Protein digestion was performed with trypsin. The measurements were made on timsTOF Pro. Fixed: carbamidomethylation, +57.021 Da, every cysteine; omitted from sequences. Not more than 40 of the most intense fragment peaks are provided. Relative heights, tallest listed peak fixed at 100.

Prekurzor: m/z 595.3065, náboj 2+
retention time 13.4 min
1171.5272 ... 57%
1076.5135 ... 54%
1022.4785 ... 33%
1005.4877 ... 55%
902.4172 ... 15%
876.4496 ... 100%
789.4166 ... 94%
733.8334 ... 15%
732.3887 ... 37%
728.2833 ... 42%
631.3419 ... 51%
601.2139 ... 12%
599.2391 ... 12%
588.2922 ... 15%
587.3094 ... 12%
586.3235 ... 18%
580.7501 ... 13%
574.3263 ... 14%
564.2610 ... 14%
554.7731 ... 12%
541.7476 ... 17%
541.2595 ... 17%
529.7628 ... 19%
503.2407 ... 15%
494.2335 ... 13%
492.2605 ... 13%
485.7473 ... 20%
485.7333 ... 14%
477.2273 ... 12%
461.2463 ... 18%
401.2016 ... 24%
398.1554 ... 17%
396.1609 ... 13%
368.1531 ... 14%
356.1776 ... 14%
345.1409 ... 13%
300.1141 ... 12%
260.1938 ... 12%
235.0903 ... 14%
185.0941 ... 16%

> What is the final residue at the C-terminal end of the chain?
Lysine [K].

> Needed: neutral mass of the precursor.
Take the m/z, subtract 1.00728, multiply what remains by 2, and you get 1188.598 Da.

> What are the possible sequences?
1. IAESGTGDQALK | 99%

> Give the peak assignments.
y9	876.4496
y8	789.4166
y10	1005.4877
y11	1076.5135
y6	631.3419
y7	732.3887
b4	401.2016
y11-H2O++	529.7628
b6-H2O	541.2595
y10++	503.2407
y5	574.3263
int(AESG)	345.1409
y10-H2O++	494.2335
y2	260.1938

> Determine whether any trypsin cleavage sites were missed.
The peptide contains none.